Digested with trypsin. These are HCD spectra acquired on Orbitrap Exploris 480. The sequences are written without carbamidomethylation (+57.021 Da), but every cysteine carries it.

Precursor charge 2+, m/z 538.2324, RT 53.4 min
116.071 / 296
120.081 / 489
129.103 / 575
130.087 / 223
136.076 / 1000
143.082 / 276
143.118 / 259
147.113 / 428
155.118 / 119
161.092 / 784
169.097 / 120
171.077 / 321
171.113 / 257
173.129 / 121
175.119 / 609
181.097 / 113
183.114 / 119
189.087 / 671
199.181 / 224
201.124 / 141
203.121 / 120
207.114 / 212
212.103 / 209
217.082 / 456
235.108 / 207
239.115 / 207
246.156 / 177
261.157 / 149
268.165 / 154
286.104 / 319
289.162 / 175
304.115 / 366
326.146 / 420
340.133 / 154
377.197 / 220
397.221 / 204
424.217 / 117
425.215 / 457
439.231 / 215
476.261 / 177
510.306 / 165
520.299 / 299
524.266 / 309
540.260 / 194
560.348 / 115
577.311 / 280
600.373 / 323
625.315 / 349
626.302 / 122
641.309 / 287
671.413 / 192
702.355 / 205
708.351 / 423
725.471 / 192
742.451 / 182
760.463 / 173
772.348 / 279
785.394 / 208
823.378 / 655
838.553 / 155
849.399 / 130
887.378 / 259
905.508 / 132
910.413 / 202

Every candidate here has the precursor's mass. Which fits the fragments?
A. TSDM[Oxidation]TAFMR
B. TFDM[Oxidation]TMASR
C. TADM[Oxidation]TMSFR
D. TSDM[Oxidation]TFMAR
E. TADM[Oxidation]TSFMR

D
Matched b and y ions by option: 7 for A, 1 for B, 3 for C, 9 for D and 3 for E.

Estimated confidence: fairly high
Not ruled out: TSDMTFM[Oxidation]AR (very low)
Fragment ions (top candidate): 120.08 immonium F | 161.09 a2 | 171.08 b2-H2O | 175.12 y1 | 189.09 b2 | 246.16 y2 | 286.10 b3-H2O | 304.12 b3 | 377.20 y3 | 524.27 y4 | 625.32 y5 | 708.35 y6-CH4SO | 772.35 y6 | 823.38 y7-CH4SO | 887.38 y7 | 910.41 y8-CH4SO